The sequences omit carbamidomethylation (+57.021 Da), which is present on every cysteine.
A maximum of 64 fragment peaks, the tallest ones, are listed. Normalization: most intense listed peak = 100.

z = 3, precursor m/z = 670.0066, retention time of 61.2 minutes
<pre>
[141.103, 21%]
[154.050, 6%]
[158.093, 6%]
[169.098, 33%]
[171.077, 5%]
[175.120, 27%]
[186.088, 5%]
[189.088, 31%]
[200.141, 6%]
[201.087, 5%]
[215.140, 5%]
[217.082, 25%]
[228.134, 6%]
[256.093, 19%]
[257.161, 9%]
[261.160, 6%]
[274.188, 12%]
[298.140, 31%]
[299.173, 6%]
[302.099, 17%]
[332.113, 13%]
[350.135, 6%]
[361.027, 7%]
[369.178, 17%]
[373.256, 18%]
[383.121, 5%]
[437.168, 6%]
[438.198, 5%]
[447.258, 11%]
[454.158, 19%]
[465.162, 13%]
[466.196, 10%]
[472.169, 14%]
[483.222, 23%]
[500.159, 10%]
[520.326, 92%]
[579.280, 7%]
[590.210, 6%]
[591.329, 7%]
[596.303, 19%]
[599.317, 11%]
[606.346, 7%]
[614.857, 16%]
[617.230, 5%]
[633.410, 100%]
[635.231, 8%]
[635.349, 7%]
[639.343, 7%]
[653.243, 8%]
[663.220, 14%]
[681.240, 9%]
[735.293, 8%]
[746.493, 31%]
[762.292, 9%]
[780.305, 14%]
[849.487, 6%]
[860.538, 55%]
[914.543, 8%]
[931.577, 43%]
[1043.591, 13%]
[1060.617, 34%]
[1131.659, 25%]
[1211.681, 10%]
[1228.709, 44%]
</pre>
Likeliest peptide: SEDS[+27.9949]AYVPAEANLIFVVR (prob. 70%)
Precursor neutral mass: 2006.998 Da
Peaks accounted for:
int PA-CO 141.10
y1-NH3 158.09
int PA 169.10
y1 175.12
int AN 186.09
a2 189.09
int NL-CO 200.14
int AE 201.09
b2 217.08
int NL 228.13
y2-NH3 257.16
int IF 261.16
y2 274.19
int PAE 298.14
int ANL 299.17
int DS[+27.9949]A 302.10
b3 332.11
int S[+27.9949]AY 350.14
int PAEA 369.18
y3 373.26
int DS[+27.9949]AY 465.16
int PAEAN 483.22
b5-H2O 500.16
y4 520.33
int PAEANL 596.30
y11-NH3²⁺ 606.35
y11²⁺ 614.86
y5 633.41
a6 653.24
b6 681.24
y6 746.49
b7-H2O 762.29
b7 780.31
y7 860.54
y8-NH3 914.54
y8 931.58
y9-NH3 1043.59
y9 1060.62
y10 1131.66
y11-NH3 1211.68
y11 1228.71

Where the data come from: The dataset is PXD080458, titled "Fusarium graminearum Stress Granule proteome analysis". Source species: Fusarium graminearum. Sample details: extract: stress granule-enriched fraction. The protease here was trypsin. The experiment used Q Exactive as its mass spectrometer.